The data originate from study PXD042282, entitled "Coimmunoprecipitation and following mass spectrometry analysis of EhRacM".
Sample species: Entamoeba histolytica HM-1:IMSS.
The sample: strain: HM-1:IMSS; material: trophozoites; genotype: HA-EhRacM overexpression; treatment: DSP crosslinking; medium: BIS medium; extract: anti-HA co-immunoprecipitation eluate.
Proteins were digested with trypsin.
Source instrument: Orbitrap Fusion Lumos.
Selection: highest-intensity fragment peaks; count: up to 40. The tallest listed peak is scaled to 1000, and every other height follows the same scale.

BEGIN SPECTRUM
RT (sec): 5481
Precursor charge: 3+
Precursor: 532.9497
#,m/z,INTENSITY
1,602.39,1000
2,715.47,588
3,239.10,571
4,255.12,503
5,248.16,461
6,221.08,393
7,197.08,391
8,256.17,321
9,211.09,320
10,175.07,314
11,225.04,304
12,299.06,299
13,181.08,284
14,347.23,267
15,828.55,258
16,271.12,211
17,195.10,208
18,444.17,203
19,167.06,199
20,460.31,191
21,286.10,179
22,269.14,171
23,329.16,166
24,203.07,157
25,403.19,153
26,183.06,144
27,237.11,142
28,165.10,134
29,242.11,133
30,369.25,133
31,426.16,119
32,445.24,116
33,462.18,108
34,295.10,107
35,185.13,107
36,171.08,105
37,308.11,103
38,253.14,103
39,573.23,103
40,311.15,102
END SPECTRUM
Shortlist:
1. DSTSAFC[+57.0215]LLAALVTK [0.99]
Modified residues: carbamidomethylation on C7
Calculated monoisotopic mass: 1595.8229 Da
Precursor error: +2.7 ppm
Matched intensity: 42%
Bond coverage: 8 of 14
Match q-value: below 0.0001
Protein match: Antigenic protein P1 (EHI_015380, P20302)
Species: Entamoeba histolytica
Order taken from the database: D1-S2, T3-A5, F6-C7, T14-K15
Fragment matches: {"y2": 248.16, "y3": 347.23, "y4": 460.31, "y6": 602.39, "y7": 715.47, "y8": 828.55, "b2": 203.07, "b5": 462.18, "b3-H2O": 286.10, "b5-H2O": 444.17, "a2": 175.07, "internal LAA": 256.17, "internal LLAA": 369.25}